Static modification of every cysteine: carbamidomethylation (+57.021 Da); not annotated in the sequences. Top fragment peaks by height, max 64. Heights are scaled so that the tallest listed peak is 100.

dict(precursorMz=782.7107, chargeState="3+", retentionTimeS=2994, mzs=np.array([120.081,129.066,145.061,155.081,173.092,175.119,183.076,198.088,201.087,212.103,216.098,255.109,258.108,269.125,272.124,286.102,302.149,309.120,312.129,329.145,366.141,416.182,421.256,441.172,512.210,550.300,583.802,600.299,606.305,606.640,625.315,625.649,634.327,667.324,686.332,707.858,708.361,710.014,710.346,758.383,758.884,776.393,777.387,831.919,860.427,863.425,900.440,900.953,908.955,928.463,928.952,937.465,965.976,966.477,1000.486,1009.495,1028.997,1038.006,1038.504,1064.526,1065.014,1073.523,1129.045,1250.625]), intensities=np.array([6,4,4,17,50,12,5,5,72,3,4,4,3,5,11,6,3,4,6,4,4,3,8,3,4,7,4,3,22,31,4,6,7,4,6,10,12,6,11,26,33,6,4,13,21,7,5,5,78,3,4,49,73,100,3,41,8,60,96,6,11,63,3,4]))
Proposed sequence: AEAGSGGPGFTFTFRSPEEVFR
Confidence in the match: 99%
Modifications: none | Molecular formula: C106H152N28O33 | Monoisotopic mass: 2345.1077 Da | Precursor mass error: +1.1 ppm | Explained intensity: 89% | From protein: DnaJ homolog subfamily B member 2 (DNAJB2, P25686) | Location: 83-104 | Precursor neutral mass: 2345.110 Da | Stretches of unproven order: A1-E2, F14-R15, P17-E18, V20-F21
Fragment assignments: 120.081 is imm(F), 129.066 is internal AG, 145.061 is internal GS, 155.081 is internal GP, 173.092 is a2, 175.119 is y1, 183.076 is b2-H2O, 198.088 is internal AGS-H2O, 201.087 is b2, 212.103 is internal GGP, 216.098 is internal AGS, 258.108 is internal EAG, 269.125 is internal GGPG, 272.124 is b3, 302.149 is internal PGF, 329.145 is b4, 416.182 is b5, 421.256 is y3, 512.210 is b7-H2O, 550.300 is y4, 583.802 is y9(2+), 625.315 is y10-H2O(2+), 634.327 is y10(2+), 707.858 is y11(2+), 708.361 is y11(2+) M+1, 758.383 is y12(2+), 758.884 is y12(2+) M+1, 776.393 is y6, 831.919 is y13(2+), 860.427 is y14(2+), 863.425 is y7, 900.440 is y15-NH3(2+), 908.955 is y15(2+), 928.463 is y16-H2O(2+), 928.952 is y16-NH3(2+), 937.465 is y16(2+), 965.976 is y17(2+), 966.477 is y17(2+) M+1, 1000.486 is y18-H2O(2+), 1009.495 is y18(2+), 1028.997 is y19-H2O(2+), 1038.006 is y19(2+), 1038.504 is y19(2+) M+1, 1064.526 is y20-H2O(2+), 1065.014 is y20-NH3(2+), 1073.523 is y20(2+), 1129.045 is y21-H2O(2+), 1250.625 is y10-NH3

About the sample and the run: The biological material was derived from Homo sapiens. Proteins were proteolysed with trypsin. The method of fragmentation was HCD.